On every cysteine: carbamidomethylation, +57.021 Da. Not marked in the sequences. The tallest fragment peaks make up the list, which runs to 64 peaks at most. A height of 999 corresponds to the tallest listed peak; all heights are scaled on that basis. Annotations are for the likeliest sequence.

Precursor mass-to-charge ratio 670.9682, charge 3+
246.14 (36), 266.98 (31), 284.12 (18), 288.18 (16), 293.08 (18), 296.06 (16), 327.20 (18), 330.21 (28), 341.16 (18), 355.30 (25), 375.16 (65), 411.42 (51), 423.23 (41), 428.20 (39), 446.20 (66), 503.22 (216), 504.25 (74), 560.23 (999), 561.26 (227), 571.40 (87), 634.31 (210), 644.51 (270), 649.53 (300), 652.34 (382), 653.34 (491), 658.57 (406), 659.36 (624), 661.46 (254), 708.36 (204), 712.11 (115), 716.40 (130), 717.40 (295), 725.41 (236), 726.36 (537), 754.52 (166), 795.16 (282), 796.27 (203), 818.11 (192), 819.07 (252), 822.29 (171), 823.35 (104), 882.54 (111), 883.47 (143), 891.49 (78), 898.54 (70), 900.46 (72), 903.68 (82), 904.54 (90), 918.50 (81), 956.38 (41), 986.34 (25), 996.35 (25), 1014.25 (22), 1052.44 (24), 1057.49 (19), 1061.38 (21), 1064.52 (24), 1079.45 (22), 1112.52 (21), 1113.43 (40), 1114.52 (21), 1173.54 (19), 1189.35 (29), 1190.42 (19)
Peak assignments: none made
ID: no confident match

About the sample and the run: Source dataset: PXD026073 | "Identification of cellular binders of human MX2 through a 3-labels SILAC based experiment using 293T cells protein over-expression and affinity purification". Sample from Homo sapiens. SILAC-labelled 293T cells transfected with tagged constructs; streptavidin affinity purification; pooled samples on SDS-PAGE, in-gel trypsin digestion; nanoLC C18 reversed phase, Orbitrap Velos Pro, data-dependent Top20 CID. Conditions of this sample: strain: 293T; material: cell lysate; extract: streptavidin affinity purification. The peptides result from digestion with trypsin. Measured on LTQ Orbitrap Velos. Low-resolution MS/MS; allow 0.5 m/z on fragment masses.